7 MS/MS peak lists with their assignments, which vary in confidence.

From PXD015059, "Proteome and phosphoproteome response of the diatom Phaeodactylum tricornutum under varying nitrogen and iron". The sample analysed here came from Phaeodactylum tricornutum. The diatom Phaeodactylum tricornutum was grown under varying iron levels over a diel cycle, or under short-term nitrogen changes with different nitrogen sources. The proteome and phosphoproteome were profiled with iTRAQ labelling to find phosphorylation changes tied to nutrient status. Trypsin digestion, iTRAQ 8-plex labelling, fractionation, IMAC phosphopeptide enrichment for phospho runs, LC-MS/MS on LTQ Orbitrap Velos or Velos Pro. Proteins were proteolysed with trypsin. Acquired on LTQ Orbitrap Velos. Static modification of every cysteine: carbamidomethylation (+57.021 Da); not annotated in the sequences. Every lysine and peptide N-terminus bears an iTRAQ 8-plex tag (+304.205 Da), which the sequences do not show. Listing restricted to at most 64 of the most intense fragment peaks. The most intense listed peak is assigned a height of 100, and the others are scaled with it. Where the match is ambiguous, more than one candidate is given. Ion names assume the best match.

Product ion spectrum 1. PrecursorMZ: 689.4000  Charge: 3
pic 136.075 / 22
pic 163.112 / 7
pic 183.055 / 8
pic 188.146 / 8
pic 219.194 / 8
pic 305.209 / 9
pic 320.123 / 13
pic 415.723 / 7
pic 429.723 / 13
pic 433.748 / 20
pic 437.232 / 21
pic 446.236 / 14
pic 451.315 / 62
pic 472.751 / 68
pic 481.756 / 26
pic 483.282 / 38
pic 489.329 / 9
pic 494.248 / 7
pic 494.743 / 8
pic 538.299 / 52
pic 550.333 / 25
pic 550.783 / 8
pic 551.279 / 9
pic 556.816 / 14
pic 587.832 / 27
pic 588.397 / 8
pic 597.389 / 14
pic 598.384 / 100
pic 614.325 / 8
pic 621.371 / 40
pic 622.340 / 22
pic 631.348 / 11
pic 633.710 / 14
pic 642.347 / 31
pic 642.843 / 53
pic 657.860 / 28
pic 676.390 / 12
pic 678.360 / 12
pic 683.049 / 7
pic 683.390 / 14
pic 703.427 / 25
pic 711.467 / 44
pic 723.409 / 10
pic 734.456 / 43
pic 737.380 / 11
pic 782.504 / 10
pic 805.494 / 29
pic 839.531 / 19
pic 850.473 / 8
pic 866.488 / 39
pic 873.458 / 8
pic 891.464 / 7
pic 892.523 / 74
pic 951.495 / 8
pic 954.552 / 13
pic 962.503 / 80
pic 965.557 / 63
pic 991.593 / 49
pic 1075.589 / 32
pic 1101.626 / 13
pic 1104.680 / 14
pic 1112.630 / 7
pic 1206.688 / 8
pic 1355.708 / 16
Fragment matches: 451.315 -> y(1) +K; 598.384 -> y(2) +F; 711.467 -> y(3) +L; 782.504 -> y(4) +A; 839.531 -> y(5) +G; 954.552 -> y(6) +N[Deamidated]; 1101.626 -> y(7) +F; 489.329 -> b(2) +AI; 588.397 -> b(3) +V; 703.427 -> b(4) +D; 866.488 -> b(5) +Y; 965.557 -> b(6) +V; 1112.630 -> b(7) +F; 1355.708 -> b(10) +N[Deamidated]GA; 683.390 -> p-H2O 3+; 320.123 -> internal-FN[Deamidated]G; 136.075 -> immonium Y; 305.209 -> intact tag
Proposed peptide: AIVDYVFN[Deamidated]GALFK
Confidence: almost certain, 99%
Also possible: none in contention
Mods: deamidation on N8
Monoisotopic mass: 2065.1709 Da
Source protein: TNase-like domain-containing protein (PHATRDRAFT_50440, B7GE46)
Position in protein: 566-578
Precursor neutral mass: 2065.178 Da

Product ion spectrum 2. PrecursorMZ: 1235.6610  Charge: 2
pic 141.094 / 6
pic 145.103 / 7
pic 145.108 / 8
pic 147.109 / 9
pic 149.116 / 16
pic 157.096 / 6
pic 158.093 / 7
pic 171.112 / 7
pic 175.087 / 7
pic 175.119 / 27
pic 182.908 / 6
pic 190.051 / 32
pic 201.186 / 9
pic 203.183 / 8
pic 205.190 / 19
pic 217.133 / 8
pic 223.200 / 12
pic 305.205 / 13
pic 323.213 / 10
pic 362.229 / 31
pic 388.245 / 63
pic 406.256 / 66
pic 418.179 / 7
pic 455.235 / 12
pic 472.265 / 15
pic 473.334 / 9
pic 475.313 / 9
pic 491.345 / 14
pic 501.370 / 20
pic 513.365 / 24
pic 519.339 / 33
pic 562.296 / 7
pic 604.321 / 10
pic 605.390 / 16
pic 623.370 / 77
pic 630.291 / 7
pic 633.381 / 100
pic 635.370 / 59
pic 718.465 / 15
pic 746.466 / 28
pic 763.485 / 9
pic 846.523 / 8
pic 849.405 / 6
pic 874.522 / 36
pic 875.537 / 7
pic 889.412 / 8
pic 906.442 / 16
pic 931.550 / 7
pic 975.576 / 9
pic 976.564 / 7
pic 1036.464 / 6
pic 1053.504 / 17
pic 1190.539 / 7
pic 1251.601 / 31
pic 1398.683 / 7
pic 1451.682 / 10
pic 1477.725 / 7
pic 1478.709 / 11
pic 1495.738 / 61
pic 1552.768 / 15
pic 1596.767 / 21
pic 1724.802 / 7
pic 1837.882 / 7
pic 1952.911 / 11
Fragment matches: 175.119 -> y(1) +R; 604.321 -> y(5); 849.405 -> y(8) +GST; 906.442 -> y(9) +G; 1053.504 -> y(10) +F; 1251.601 -> y(12) +PT; 1398.683 -> y(13) +F; 1495.738 -> y(14) +P; 1596.767 -> y(15) +T; 1724.802 -> y(16) +Q; 1837.882 -> y(17) +L; 406.256 -> b(1) +T; 519.339 -> b(2) +L; 633.381 -> b(3) +N; 746.466 -> b(4) +L; 874.522 -> b(5) +Q; 975.576 -> b(6) +T; 158.093 -> y(1)-NH3; 472.265 -> y(3)-H2O; 889.412 -> y(9)-NH3; 1036.464 -> y(10)-NH3; 1477.725 -> y(14)-H2O; 1478.709 -> y(14)-NH3; 491.345 -> a(2); 605.390 -> a(3); 846.523 -> a(5)
Proposed peptide: TLNLQTPFPTFGGSTGGW[Oxidation]LR
Confidence: more likely than not, 70%
Also possible: none in contention
Precursor neutral mass: 2469.307 Da

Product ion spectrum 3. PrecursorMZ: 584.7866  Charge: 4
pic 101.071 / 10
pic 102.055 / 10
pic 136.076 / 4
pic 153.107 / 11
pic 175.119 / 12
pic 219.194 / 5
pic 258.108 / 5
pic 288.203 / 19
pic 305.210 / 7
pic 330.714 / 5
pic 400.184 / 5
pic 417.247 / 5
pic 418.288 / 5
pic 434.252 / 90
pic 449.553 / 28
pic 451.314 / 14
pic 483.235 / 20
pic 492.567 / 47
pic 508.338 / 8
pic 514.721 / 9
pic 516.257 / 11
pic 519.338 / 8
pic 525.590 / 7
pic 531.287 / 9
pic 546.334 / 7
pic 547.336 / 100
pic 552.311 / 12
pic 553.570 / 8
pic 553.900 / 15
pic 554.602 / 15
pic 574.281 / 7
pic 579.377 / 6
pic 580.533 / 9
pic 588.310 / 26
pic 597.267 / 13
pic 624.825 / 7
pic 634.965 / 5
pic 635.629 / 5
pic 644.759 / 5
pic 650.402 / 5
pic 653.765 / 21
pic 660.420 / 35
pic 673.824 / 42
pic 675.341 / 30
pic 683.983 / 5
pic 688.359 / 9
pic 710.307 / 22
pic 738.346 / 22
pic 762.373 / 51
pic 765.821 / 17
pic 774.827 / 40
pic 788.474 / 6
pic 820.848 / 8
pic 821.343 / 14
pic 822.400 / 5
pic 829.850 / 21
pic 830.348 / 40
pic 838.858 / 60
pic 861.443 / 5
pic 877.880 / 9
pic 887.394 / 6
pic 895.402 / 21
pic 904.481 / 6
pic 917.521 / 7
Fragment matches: 175.119 -> y(1) +R; 288.203 -> y(2) +I; 417.247 -> y(3) +E; 531.287 -> y(4) +N; 588.310 -> y(5) +G; 675.341 -> y(6) +S; 762.373 -> y(7) +S; 861.443 -> y(8) +V; 653.765 -> y(11) 2+ +YD[Cation:Ca]E; 710.307 -> y(12) 2+ +I; 774.827 -> y(13) 2+ +E; 838.858 -> y(14) 2+ +Q; 895.402 -> y(15) 2+ +L; 434.252 -> b(1) +E; 547.336 -> b(2) +I; 660.420 -> b(3) +L; 788.474 -> b(4) +Q; 917.521 -> b(5) +E; 644.759 -> y(11)-H2O 2+; 765.821 -> y(13)-H2O 2+; 829.850 -> y(14)-H2O 2+; 830.348 -> y(14)-NH3 2+; 580.533 -> p-NH3 4+; 258.108 -> internal-QE; 101.071 -> immonium Q; 102.055 -> immonium E; 136.076 -> immonium Y; 305.210 -> intact tag
Proposed peptide: EILQEIYDEVSSGNEIR and a calcium ion in place of two protons (+37.947 Da), position not fixed by the fragments
Confidence: highly likely, 90%
Also possible: none in contention
Precursor neutral mass: 2335.117 Da

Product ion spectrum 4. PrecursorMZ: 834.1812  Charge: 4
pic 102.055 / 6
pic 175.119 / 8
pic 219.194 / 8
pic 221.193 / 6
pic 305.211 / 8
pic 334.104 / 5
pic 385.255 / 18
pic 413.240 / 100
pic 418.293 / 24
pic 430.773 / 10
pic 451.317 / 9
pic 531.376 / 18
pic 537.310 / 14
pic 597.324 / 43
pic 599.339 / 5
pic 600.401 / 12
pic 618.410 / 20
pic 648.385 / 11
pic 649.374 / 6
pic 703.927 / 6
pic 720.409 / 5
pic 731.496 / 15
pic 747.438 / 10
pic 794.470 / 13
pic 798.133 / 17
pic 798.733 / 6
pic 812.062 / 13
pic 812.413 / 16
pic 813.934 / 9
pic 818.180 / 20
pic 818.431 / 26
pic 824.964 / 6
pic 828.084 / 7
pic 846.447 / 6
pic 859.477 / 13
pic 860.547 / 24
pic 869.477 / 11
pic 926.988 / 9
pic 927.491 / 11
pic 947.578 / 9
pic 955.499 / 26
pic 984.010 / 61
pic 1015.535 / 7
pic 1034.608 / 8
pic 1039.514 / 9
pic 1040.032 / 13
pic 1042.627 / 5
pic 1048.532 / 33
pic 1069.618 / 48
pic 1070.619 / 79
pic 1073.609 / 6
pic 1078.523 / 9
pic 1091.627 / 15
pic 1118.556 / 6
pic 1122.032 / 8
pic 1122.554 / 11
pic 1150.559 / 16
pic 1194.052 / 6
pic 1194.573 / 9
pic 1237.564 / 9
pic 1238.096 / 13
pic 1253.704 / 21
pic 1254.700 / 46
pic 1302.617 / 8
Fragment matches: -
Proposed peptide: no reliable match
Precursor neutral mass: 3332.696 Da

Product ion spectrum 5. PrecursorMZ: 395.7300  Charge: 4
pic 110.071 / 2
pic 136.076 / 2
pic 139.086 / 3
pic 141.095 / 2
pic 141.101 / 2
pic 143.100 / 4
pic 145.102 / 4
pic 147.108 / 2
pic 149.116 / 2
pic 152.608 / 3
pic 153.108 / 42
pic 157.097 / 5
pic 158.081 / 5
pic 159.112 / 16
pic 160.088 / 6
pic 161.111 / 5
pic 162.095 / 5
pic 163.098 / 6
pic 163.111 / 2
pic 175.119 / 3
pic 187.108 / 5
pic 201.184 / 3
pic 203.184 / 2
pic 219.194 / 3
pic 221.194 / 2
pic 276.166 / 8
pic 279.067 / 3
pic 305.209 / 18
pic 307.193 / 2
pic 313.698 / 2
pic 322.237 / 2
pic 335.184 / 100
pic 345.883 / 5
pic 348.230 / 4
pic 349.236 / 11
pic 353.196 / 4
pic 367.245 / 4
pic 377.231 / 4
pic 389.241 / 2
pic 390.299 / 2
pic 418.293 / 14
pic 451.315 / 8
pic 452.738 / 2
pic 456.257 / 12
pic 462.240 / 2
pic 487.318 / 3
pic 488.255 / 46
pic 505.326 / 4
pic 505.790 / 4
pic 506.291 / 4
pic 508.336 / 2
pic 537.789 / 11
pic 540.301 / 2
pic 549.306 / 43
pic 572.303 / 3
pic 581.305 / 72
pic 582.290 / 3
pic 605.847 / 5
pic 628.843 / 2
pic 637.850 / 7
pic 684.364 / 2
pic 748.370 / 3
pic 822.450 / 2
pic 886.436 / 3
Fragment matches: 175.119 -> y(1) +R; 276.166 -> y(2) +T; 748.370 -> y(6); 452.738 -> y(7) 2+ +R; 488.255 -> y(8) 2+ +A; 537.789 -> y(9) 2+ +V; 581.305 -> y(10) 2+ +S; 418.293 -> b(1) +I; 505.326 -> b(2) +S; 684.364 -> y(6)-CH4SO; 456.257 -> y(8)-CH4SO 2+; 505.790 -> y(9)-CH4SO 2+; 549.306 -> y(10)-CH4SO 2+; 572.303 -> y(10)-H2O 2+; 487.318 -> b(2)-H2O; 390.299 -> a(1); 506.291 -> y(9)-CH4SO 2+ isotope
Proposed peptide: ISVARPVM[Oxidation]ETR selected as M+1
Confidence: almost certain, 98%
Also possible: none in contention
Mods: oxidation on M8
Monoisotopic mass: 1577.8866 Da
Source protein: carbonic anhydrase (PHATRDRAFT_44526, B7FUE7)
Position in protein: 470-480
Precursor neutral mass: 1578.891 Da (M+1 peak)

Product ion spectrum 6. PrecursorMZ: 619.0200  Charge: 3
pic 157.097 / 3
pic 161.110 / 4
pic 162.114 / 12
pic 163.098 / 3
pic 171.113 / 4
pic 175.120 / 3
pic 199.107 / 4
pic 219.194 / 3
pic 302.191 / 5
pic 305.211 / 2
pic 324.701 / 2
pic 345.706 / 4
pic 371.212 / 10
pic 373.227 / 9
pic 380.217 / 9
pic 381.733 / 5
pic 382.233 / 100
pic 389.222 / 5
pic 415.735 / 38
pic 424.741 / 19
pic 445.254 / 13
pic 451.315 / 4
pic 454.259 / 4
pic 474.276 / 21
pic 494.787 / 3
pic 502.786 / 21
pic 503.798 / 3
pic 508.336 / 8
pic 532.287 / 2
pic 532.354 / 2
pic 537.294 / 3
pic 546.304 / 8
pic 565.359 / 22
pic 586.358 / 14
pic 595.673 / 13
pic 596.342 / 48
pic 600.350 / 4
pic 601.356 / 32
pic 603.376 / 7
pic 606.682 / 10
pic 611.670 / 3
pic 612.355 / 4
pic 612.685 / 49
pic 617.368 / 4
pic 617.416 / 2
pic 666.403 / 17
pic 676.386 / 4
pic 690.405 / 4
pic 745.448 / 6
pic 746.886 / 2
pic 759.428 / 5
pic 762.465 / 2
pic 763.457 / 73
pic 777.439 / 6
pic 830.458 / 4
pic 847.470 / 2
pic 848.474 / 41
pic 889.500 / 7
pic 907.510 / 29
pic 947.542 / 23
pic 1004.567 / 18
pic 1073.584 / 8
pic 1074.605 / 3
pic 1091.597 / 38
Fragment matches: 451.315 -> y(1) +K; 508.336 -> y(2) +G; 565.359 -> y(3) +G; 666.403 -> y(4) +T; 763.457 -> y(5) +P; 382.233 -> y(5) 2+; 907.510 -> y(7) +GS; 454.259 -> y(7) 2+; 503.798 -> y(8) 2+ +V; 603.376 -> b(3) +NLA; 690.405 -> b(4) +S; 777.439 -> b(5) +S; 848.474 -> b(6) +A; 947.542 -> b(7) +V; 1004.567 -> b(8) +G; 1091.597 -> b(9) +S; 324.701 -> y(4)-H2O 2+; 745.448 -> y(5)-H2O; 373.227 -> y(5)-H2O 2+; 889.500 -> y(7)-H2O; 445.254 -> y(7)-H2O 2+; 494.787 -> y(8)-H2O 2+; 759.428 -> b(5)-H2O; 830.458 -> b(6)-H2O; 1073.584 -> b(9)-H2O; 612.685 -> p-H2O 3+; 157.097 -> internal-VG; 171.113 -> internal-AV; 199.107 -> internal-PT; 305.211 -> intact tag
Proposed peptide: NLASSAVGSPTGGK selected as M+1
Confidence: almost certain, 99%
Also possible: none in contention
Mods: only the fixed ones
Monoisotopic mass: 1853.0468 Da
Source protein: WW domain-containing protein (PHATR_43786, B5Y5W1)
Position in protein: 183-196
Precursor neutral mass: 1854.038 Da (M+1 peak)

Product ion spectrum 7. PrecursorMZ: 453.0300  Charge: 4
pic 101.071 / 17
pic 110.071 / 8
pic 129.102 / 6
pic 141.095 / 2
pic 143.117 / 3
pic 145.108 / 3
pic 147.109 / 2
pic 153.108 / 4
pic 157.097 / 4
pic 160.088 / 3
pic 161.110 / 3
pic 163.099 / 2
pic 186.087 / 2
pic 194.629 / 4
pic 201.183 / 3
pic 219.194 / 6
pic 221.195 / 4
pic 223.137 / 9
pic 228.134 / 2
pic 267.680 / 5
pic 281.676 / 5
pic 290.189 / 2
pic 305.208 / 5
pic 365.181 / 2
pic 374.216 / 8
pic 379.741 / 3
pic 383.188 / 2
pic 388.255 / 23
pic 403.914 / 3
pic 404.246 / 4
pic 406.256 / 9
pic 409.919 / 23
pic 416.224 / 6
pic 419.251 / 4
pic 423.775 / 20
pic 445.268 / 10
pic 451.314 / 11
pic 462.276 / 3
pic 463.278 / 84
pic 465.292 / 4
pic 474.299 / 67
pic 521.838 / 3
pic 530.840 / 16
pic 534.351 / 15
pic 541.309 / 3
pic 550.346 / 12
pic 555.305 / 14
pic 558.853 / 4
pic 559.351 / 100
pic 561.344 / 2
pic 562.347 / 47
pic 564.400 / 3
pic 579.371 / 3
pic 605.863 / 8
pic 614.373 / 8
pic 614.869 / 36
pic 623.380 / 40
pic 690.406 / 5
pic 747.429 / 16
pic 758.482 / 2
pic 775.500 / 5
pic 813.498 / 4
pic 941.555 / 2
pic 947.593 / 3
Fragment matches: 451.314 -> y(1) +K; 775.500 -> y(4) +PAR; 388.255 -> y(4) 2+; 423.775 -> y(5) 2+ +A; 947.593 -> y(6) +T; 474.299 -> y(6) 2+; 530.840 -> y(7) 2+ +L; 559.351 -> y(8) 2+ +G; 623.380 -> y(9) 2+ +Q; 406.256 -> b(1) +T; 463.278 -> b(2) +G; 562.347 -> b(3) +V; 690.406 -> b(4) +Q; 747.429 -> b(5) +G; 758.482 -> y(4)-NH3; 379.741 -> y(4)-NH3 2+; 465.292 -> y(6)-H2O 2+; 521.838 -> y(7)-H2O 2+; 550.346 -> y(8)-H2O 2+; 614.373 -> y(9)-H2O 2+; 614.869 -> y(9)-NH3 2+; 445.268 -> b(2)-H2O; 534.351 -> a(3); 129.102 -> internal-GV-CO; 157.097 -> internal-GV; 186.087 -> internal-QG; 228.134 -> internal-VQ; 101.071 -> immonium Q
Proposed peptide: TGVQGLTAPARK selected as M+2
Confidence: almost certain, 99%
Also possible: none in contention
Mods: only the fixed ones
Monoisotopic mass: 1806.0937 Da
Source protein: Calcineurin-like phosphoesterase domain-containing protein (PHATRDRAFT_48680, B7G833)
Position in protein: 560-571
Precursor neutral mass: 1808.091 Da (M+2 peak)